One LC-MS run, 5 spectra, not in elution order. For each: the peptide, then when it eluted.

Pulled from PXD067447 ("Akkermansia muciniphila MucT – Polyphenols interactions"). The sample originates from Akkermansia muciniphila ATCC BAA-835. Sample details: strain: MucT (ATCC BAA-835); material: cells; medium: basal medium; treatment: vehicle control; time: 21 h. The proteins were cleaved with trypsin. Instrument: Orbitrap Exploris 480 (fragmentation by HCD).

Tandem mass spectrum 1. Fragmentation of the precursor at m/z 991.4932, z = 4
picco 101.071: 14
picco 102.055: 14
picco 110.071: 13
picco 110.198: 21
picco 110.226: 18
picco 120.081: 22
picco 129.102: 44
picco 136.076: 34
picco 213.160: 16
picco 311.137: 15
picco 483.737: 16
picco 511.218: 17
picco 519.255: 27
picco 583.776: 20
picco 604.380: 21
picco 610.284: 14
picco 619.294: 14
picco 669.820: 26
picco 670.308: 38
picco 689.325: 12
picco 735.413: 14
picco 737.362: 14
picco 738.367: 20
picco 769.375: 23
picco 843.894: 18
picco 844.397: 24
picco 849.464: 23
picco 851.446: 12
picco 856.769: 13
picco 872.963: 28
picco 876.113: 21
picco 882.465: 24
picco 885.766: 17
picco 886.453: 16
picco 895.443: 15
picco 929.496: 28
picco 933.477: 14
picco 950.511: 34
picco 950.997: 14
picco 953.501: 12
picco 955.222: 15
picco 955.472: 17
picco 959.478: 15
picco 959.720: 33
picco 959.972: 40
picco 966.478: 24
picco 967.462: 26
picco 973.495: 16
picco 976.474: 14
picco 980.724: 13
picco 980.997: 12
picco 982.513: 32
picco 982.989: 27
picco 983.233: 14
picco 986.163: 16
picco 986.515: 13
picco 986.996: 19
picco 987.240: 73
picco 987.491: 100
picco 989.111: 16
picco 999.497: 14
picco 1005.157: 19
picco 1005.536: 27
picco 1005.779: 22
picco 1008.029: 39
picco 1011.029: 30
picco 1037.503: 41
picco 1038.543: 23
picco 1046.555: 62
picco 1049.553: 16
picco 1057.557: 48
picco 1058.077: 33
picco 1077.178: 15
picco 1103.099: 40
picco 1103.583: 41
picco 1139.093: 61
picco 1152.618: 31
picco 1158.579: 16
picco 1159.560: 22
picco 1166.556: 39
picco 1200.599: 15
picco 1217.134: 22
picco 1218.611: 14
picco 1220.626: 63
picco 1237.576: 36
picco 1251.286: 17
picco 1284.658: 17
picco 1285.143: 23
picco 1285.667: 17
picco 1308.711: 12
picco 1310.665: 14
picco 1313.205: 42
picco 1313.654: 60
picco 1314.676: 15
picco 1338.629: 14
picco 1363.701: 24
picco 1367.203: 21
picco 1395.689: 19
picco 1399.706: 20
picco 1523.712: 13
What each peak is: 604.380 -> y5+ | 735.413 -> y6+ +M | 849.464 -> y7+ +N | 950.511 -> y8+ +T | 882.465 -> y15++ | 950.997 -> y16++ +H | 1008.029 -> y17++ +N | 1057.557 -> y18++ +V | 1139.093 -> y19++ +Y | 1220.626 -> y20++ +Y | 1284.658 -> y21++ +Q | 856.769 -> y21+++ | 1363.701 -> y23++ +TG | 311.137 -> b3+ +(-17.03)-QAQ | 511.218 -> b5+ +EA | 610.284 -> b6+ +V | 895.443 -> b8+ +RE | 966.478 -> b9+ +A | 483.737 -> b9++ | 1037.503 -> b10+ +A | 519.255 -> b10++ | 1166.556 -> b11+ +E | 583.776 -> b11++ | 1237.576 -> b12+ +A | 619.294 -> b12++ | 1338.629 -> b13+ +T | 669.820 -> b13++ | 1523.712 -> b15+ +GQ | 843.894 -> b16++ +Y | 885.766 -> b23+++ | 967.462 -> b26+++ +GGM | 1005.157 -> b27+++ +L | 129.102 -> y1-H2O+ | 933.477 -> y8-NH3+ | 1046.555 -> y9-NH3+ | 689.325 -> b14-H2O++ | 986.996 -> precursor-H2O++++ | 987.240 -> precursor-NH3++++ | 101.071 -> imm. Q | 102.055 -> imm. E | 110.071 -> imm. H | 136.076 -> imm. Y | 844.397 -> b16++ isotope | 987.491 -> precursor-NH3++++ isotope
Hits: {"(-17.03)-QAQEAVREAAEATGQYYVNHRWLGGMLTNMSTIRK": 0.99}
Retention time: 43.2 min

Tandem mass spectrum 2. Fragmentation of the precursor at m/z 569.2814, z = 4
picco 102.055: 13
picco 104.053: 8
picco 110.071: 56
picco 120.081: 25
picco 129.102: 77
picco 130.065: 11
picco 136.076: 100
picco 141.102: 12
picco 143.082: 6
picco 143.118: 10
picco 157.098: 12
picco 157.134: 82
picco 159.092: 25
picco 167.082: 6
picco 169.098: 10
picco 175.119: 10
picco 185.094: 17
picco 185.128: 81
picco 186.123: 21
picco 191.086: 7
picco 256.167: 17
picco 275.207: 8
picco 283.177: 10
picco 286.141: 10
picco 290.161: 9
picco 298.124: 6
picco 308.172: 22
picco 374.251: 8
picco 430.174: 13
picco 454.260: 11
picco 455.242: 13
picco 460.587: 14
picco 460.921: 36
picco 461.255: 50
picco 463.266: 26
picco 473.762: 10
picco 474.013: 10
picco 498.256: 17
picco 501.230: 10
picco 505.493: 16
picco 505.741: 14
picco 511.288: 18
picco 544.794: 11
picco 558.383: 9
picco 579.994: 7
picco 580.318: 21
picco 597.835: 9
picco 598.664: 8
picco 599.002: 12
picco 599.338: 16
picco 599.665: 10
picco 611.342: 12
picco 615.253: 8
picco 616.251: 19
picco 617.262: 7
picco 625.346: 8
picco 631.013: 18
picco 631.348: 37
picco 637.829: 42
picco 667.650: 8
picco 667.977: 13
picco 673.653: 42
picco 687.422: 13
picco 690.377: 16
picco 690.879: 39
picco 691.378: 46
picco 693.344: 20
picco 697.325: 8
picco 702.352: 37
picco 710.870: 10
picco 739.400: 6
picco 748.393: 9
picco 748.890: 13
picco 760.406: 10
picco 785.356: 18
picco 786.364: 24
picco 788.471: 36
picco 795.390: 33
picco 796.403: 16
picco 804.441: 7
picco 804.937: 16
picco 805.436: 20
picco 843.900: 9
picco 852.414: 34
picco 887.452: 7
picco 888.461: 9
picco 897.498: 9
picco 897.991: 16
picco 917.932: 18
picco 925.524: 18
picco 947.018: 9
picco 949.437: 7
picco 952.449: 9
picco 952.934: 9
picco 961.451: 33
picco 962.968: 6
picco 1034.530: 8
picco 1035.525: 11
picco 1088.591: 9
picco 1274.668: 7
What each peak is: 175.119 -> y1+ +R | 374.251 -> y3+ +KA | 558.383 -> y5+ +AL | 687.422 -> y6+ +E | 788.471 -> y7+ +T | 925.524 -> y8+ +H | 463.266 -> y8++ | 1088.591 -> y9+ +Y | 544.794 -> y9++ | 580.318 -> y10++ +A | 1274.668 -> y11+ +D | 637.829 -> y11++ | 702.352 -> y12++ +E | 795.390 -> y13++ +W | 852.414 -> y14++ +N | 917.932 -> y15++ +M | 961.451 -> y16++ +S | 673.653 -> y17+++ +P | 505.493 -> y17++++ | 697.325 -> y18+++ +A | 185.128 -> b2+ +AL | 256.167 -> b3+ +A | 454.260 -> y8-H2O++ | 693.344 -> y12-H2O++ | 843.900 -> y14-NH3++ | 952.449 -> y16-H2O++ | 952.934 -> y16-NH3++ | 785.356 -> b14-H2O++ | 157.134 -> a2+ | 141.102 -> internal AP-CO | 157.098 -> internal PS-CO | 167.082 -> internal PS-H2O | 169.098 -> internal AP | 185.094 -> internal PS | 430.174 -> internal NWE | 102.055 -> imm. E | 104.053 -> imm. M | 110.071 -> imm. H | 136.076 -> imm. Y | 159.092 -> imm. W | 505.741 -> y17++++ isotope
Hits: {"ALAPSMNWEDAYHTEALKAR": 0.99}
Likely interfering peptide: GLHFNTDYPGKLDHRFVTQLHRW/5 at m/z 568.29, with 308.172 -> b3+ | 455.242 -> b4+ | 498.256 -> y3+ | 611.342 -> y4+ | 739.400 -> y5+
Retention time: 28.9 min

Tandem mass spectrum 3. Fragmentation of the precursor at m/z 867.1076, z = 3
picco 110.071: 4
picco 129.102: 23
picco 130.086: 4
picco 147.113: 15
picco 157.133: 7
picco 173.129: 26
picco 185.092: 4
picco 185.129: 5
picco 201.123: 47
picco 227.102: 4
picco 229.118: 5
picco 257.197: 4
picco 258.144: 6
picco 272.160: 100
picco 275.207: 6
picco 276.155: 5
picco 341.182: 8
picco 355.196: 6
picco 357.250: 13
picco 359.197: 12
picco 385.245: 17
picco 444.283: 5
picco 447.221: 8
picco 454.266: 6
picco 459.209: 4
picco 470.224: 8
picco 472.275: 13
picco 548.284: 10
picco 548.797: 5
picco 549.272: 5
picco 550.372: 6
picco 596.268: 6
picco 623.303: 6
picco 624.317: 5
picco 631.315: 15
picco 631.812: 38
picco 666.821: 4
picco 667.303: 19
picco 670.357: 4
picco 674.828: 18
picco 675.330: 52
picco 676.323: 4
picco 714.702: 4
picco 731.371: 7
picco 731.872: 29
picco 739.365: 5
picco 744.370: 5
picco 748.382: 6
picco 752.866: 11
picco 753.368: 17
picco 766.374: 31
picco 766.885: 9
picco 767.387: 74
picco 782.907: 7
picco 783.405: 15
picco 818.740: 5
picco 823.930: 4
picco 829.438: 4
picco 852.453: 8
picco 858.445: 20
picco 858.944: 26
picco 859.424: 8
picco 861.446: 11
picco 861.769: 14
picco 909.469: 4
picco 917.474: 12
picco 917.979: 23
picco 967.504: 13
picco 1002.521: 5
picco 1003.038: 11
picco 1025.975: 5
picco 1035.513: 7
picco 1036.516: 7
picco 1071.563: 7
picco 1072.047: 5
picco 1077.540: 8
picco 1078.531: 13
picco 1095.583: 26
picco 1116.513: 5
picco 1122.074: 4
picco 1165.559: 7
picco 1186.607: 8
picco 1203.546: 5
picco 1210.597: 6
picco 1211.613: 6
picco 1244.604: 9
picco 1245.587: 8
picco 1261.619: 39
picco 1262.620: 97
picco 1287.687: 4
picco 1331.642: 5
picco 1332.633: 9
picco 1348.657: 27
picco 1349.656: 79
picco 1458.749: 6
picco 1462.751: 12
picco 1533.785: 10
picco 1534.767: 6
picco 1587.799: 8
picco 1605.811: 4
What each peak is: 147.113 -> y1+ +K | 275.207 -> y2+ +K | 550.372 -> y4+ +FK | 1095.583 -> y9+ | 1210.597 -> y10+ +D | 782.907 -> y13++ +PEK | 917.474 -> y16++ +PTA | 1002.521 -> y18++ +AV | 229.118 -> b2+ +DI | 459.209 -> b4+ +ET | 596.268 -> b5+ +H | 667.303 -> b6+ +A | 766.374 -> b7+ +V | 1035.513 -> b10+ +PTA | 1261.619 -> b12+ +PE | 631.315 -> b12++ | 752.866 -> b14++ +KD | 129.102 -> y1-H2O+ | 130.086 -> y1-NH3+ | 257.197 -> y2-H2O+ | 201.123 -> a2+ | 341.182 -> internal KDP | 355.196 -> internal PEK | 470.224 -> internal PEKD | 110.071 -> imm. H | 753.368 -> b14++ isotope | 917.979 -> y16++ isotope | 1036.516 -> b10+ isotope
Hits: {"DIETHAVPTAPEKDPFADDFKKK": 0.99}
Likely interfering peptide: SIAISPSPFRETGNEK/2 at m/z 866.95, with 272.160 -> b3+ | 276.155 -> y2+ | 385.245 -> b4+ | 447.221 -> y4+ | 472.275 -> b5+ | 1077.540 -> y9+ | 1348.657 -> y12+
Retention time: 22.9 min

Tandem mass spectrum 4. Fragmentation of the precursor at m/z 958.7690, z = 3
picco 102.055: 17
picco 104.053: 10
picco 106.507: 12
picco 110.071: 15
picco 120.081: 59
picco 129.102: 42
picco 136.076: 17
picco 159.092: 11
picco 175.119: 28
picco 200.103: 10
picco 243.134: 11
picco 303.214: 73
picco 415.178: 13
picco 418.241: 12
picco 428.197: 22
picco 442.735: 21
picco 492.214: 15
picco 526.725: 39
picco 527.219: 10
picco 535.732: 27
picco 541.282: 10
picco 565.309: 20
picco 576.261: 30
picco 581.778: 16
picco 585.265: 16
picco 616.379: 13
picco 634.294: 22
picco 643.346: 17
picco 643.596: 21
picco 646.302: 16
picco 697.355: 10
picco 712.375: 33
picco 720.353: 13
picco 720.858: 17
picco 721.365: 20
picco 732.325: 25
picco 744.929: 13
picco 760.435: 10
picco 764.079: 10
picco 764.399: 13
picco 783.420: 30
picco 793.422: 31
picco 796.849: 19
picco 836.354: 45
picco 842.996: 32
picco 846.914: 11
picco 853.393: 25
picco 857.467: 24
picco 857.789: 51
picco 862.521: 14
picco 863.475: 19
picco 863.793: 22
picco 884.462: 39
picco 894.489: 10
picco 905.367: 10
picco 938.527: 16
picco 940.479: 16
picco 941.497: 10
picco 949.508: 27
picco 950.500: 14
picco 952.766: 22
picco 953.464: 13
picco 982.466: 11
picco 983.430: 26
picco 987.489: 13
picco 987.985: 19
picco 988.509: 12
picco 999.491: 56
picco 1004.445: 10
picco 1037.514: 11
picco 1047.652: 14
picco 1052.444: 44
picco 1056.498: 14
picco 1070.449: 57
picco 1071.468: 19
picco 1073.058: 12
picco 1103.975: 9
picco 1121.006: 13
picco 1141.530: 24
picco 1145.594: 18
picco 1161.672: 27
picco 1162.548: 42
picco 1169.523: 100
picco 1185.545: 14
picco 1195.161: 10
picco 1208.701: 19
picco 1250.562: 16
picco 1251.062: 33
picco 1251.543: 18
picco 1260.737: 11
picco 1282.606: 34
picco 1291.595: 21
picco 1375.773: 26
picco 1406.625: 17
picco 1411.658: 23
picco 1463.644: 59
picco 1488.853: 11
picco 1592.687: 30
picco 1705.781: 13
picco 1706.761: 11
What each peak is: 175.119 -> y1+ +R | 303.214 -> y2+ +K | 418.241 -> y3+ +D | 565.309 -> y4+ +F | 712.375 -> y5+ +F | 783.420 -> y6+ +A | 884.462 -> y7+ +T | 442.735 -> y7++ | 999.491 -> y8+ +D | 1162.548 -> y9+ +Y | 581.778 -> y9++ | 1291.595 -> y10+ +E | 646.302 -> y10++ | 1406.625 -> y11+ +D | 1463.644 -> y12+ +G | 732.325 -> y12++ | 1592.687 -> y13+ +E | 796.849 -> y13++ | 1705.781 -> y14+ +L | 853.393 -> y14++ | 1121.006 -> y19++ | 634.294 -> b6+ | 836.354 -> b8+ +SD | 983.430 -> b9+ +F | 492.214 -> b9++ | 1070.449 -> b10+ +S | 535.732 -> b10++ | 1169.523 -> b11+ +V | 585.265 -> b11++ | 1282.606 -> b12+ +L | 1411.658 -> b13+ +E | 982.466 -> y8-NH3+ | 1052.444 -> b10-H2O+ | 526.725 -> b10-H2O++ | 527.219 -> b10-NH3++ | 576.261 -> b11-H2O++ | 1141.530 -> a11+ | 952.766 -> precursor-H2O+++ | 243.134 -> internal LE | 102.055 -> imm. E | 120.081 -> imm. F | 136.076 -> imm. Y
Hits: {"GGRFTDSDFSVLEGDEYDTAFFDKR": 0.99}
Retention time: 36.6 min

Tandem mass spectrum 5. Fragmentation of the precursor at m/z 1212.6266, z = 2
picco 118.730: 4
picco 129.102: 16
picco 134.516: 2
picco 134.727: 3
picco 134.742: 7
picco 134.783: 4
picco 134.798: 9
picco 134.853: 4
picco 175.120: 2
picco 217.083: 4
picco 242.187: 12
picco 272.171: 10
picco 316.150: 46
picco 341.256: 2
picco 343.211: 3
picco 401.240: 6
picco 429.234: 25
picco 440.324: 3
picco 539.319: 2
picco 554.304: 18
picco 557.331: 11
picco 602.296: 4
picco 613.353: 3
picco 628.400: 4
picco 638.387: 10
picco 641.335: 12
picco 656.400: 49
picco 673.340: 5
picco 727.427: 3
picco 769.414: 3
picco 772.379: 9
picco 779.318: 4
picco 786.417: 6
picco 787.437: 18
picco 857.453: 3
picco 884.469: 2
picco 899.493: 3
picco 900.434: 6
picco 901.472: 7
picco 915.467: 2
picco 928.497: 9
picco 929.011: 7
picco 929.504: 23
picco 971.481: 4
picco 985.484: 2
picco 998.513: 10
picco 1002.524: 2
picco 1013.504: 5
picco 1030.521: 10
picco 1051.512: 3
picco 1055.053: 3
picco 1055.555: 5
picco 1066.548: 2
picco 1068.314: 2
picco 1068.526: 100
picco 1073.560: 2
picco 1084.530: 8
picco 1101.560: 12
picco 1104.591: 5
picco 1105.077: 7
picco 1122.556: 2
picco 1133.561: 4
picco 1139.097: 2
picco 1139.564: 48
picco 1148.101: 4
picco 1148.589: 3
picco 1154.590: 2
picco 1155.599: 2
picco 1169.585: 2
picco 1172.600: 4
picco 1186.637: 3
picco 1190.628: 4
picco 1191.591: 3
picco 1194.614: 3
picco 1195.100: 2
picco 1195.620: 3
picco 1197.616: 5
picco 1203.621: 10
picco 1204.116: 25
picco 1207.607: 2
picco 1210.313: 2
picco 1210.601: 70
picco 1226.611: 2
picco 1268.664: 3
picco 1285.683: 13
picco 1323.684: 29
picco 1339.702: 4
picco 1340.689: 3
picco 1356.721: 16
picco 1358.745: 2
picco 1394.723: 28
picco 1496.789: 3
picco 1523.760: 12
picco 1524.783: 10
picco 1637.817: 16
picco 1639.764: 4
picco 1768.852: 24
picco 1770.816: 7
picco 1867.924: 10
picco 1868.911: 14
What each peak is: 175.120 -> y1+ +R | 272.171 -> y2+ +P | 343.211 -> y3+ +A | 554.304 -> y5+ +PN | 641.335 -> y6+ +S | 772.379 -> y7+ +M | 900.434 -> y8+ +Q | 971.481 -> y9+ +A | 1068.526 -> y10+ +P | 1139.564 -> y11+ +A | 1210.601 -> y12+ +A | 1323.684 -> y13+ +I | 1394.723 -> y14+ +A | 1523.760 -> y15+ +E | 1637.817 -> y16+ +N | 1768.852 -> y17+ +M | 1867.924 -> y18+ +V | 998.513 -> y19++ +K | 1055.053 -> y20++ +L | 1104.591 -> y21++ +V | 217.083 -> b2+ +TD | 316.150 -> b3+ +V | 429.234 -> b4+ +L | 557.331 -> b5+ +K | 656.400 -> b6+ +V | 787.437 -> b7+ +M | 901.472 -> b8+ +N | 1030.521 -> b9+ +E | 1101.560 -> b10+ +A | 1285.683 -> b12+ +IA | 1356.721 -> b13+ +A | 1051.512 -> y10-NH3+ | 539.319 -> b5-H2O+ | 638.387 -> b6-H2O+ | 1013.504 -> b9-NH3+ | 1084.530 -> b10-NH3+ | 1197.616 -> b11-NH3+ | 1268.664 -> b12-NH3+ | 1339.702 -> b13-NH3+ | 401.240 -> a4+ | 628.400 -> a6+ | 1002.524 -> a9+ | 1203.621 -> precursor-H2O++ | 1204.116 -> precursor-NH3++ | 242.187 -> internal LK | 341.256 -> internal VLK | 440.324 -> internal VLKV | 1055.555 -> y20++ isotope
Hits: {"TDVLKVMNEAIAAPAQMSPNAPR": 0.99}
Retention time: 35.7 min